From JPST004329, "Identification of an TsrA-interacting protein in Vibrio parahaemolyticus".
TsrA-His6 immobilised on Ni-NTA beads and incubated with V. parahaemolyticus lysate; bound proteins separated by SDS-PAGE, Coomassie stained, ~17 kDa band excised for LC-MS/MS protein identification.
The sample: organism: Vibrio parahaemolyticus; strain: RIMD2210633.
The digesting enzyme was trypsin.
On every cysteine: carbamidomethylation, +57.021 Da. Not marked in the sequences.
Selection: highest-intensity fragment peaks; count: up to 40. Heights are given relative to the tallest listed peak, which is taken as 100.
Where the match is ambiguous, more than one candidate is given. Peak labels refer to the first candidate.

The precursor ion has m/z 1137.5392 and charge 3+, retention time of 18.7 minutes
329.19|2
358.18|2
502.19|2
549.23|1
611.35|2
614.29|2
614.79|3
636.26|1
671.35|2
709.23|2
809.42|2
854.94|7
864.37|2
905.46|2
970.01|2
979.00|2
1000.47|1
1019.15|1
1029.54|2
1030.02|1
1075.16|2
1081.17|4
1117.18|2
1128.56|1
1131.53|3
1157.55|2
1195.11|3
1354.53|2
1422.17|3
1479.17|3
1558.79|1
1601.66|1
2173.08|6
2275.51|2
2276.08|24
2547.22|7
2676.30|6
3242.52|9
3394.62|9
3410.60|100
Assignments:
p	3410.60
y17(2+)	854.94
y24	2547.22
y25	2676.30
y21	2173.08
y12(2+) iso1	614.79
p-18(3+)	1131.53
y12(2+)	614.29
y18(2+)	905.46
y19-18(2+)	970.01
y20(2+)	1029.54
y19(2+)	979.00
b8	864.37
y22-18(2+)	1128.56
b14	1601.66
Best match: AVQGTDYECLTDTFTGPTLIAFSNEHPGAAAR
Confidence: 90%
Modifications: only the fixed ones
Formula: C148H224N40O51S
Matched intensity: 63%
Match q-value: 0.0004
Precursor neutral mass: 3409.596 Da
Residues the ladder does not order: A1-Y7, C9-T11, G16-I20, A21-R32